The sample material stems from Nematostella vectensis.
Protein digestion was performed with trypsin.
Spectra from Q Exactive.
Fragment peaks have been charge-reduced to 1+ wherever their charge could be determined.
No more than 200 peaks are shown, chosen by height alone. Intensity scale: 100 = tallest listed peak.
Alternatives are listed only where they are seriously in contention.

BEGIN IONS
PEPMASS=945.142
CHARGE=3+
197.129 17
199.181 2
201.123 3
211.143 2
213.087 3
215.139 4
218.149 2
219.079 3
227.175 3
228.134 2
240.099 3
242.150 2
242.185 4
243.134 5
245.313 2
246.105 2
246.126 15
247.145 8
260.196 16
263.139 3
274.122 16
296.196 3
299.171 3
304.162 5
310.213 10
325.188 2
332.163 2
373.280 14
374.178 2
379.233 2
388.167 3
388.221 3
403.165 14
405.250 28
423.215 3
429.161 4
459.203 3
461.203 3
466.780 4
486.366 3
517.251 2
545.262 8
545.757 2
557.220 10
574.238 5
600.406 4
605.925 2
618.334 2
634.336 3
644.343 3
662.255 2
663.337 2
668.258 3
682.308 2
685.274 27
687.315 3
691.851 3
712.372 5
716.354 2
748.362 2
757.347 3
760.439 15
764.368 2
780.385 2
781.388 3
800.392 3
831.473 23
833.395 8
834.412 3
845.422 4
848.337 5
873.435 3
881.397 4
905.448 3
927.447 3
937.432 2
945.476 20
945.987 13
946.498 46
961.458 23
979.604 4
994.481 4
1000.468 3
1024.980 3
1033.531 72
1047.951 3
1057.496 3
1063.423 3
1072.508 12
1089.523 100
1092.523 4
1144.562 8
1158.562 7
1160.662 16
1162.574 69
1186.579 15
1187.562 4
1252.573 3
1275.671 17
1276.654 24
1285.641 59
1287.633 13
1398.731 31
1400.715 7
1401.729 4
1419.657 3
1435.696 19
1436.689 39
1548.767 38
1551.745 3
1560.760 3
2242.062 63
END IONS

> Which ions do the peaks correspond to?
y2 +IK	260.196
y3 +L	373.280
y4 +L	486.366
y5 +N	600.406
y6 +C(+57.02)	760.439
y7 +A	831.473
y9 +SD	1033.531
y10 +E	1162.574
y11 +L	1275.671
y12 +C(+57.02)	1435.696
y13 +I	1548.767
b2 +KL	242.185
b3 +Y	405.250
b7	833.395
b8 +Q	961.458
b9 +Q	1089.523
b9^2	545.262
b10 +P	1186.579
b11 +V	1285.641
b12 +I	1398.731
b22^2	1287.633
y10-H2O	1144.562
b3-NH3	388.221
b9-NH3	1072.508
internal PV	197.129
internal LL-CO	199.181
internal PD	213.087
internal LE-CO	215.139
internal LL	227.175
internal NL	228.134
internal LE	243.134
internal IC(+57.02)-CO	246.126
internal IC(+57.02)	274.122
internal PVI	310.213
internal QPV	325.188
internal C(+57.02)NL	388.167
internal C(+57.02)LE	403.165
internal PDSE	429.161
internal AC(+57.02)NL	459.203
internal PDSEQ	557.220
internal PDSEQQ	685.274
internal PVIC(+57.02)LE	712.372

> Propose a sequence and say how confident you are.
KLYPDSEQQPVIC(+57.02)LESDAC(+57.02)NLLIK (99%)

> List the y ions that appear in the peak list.
y2, y3, y4, y5, y6, y7, y9, y10, y11, y12 and y13.

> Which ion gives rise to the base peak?
The peak at m/z 1089.523 comes from b9, that is, the first 9 residues (KLYPDSEQQ), charge 1+.

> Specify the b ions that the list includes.
b2, b3, b7, b8, b9, b10, b11, b12 and b22.

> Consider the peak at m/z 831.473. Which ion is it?
Assignment for m/z 831.473: y7, i.e. the last 7 residues (ACNLLIK), charge 1+.